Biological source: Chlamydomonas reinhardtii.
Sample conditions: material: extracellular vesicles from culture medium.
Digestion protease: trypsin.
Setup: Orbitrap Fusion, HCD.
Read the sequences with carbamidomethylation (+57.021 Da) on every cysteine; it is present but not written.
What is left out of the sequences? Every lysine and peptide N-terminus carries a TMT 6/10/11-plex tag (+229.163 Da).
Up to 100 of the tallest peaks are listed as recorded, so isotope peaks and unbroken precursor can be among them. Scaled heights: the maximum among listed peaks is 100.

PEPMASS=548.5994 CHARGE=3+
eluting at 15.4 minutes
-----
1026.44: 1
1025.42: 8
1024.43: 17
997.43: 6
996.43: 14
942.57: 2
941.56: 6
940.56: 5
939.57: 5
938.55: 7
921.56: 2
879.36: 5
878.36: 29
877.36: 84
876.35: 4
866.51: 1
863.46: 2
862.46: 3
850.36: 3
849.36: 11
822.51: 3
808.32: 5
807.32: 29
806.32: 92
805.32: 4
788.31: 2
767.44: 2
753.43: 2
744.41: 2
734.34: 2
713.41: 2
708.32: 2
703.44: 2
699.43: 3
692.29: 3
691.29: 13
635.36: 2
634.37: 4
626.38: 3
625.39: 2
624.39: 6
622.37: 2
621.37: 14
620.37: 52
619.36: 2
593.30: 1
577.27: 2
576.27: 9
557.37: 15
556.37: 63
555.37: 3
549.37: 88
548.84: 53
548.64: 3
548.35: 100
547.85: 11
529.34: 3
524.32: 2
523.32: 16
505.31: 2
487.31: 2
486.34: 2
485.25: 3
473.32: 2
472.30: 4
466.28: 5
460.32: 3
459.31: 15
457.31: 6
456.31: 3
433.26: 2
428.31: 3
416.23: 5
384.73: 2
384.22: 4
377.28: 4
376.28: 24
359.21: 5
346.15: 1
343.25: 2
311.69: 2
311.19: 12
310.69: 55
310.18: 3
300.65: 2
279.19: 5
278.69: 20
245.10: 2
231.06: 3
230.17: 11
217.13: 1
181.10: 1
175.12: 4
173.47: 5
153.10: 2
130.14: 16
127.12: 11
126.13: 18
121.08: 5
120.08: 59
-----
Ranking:
* EGCDDAFPM(+15.99)K, probability 0.99
PTMs: oxidation on M9 | Elemental formula: C64[13C]8H112N14[15N]2O23S2 | Error: +1.6 ppm | Matched intensity: 66% | Cleavages seen: 9 of 9 | Protein: Elongation factor Tu, chloroplastic (CHLRE_12g516200v5, A8JHX9) | Observed mass: 1642.776 Da | Residues whose order the peaks leave open: none
Explained peaks: b5+ (806.32); b6+ (877.36); y3-CH4SO+ (556.37); imm(F) (120.08); y3++ (310.69); y3+ (620.37); b6+ 13C (878.36); b5+ 13C (807.32); y1+ (376.28); y3-CH4SO++ (278.69); tag reporter (126.13); b7+ (1024.43); y2+ (523.32); tag reporter (130.14); y2-CH4SO+ (459.31); y3-CH4SO+ 13C (557.37); a7+ (996.43); y3+ 13C (621.37); b4+ (691.29); y3++ 13C (311.19); intact tag (230.17); tag reporter (127.12); a6+ (849.36); b3+ (576.27); b7+ 13C (1025.42); a7+ 13C (997.43); b1+ (359.21); b5+ 13C2 (808.32); b6+ 13C2 (879.36); imm(F) 13C (121.08); b2+ (416.23); y3-CH4SO++ 13C (279.19); y4++ (384.22); y1+ 13C (377.28); a6+ 13C (850.36); y2-CH4SO+ 13C (460.32); int DD (231.06); b4+ 13C (692.29); int PM(+15.99) (245.10); y2+ 13C (524.32); y3+ 13C2 (622.37); y3++ 13C2 (311.69); y4-CH4SO+ (703.44); y4+ (767.44); b3+ 13C (577.27); b5-H2O+ (788.31); y4++ 13C (384.73)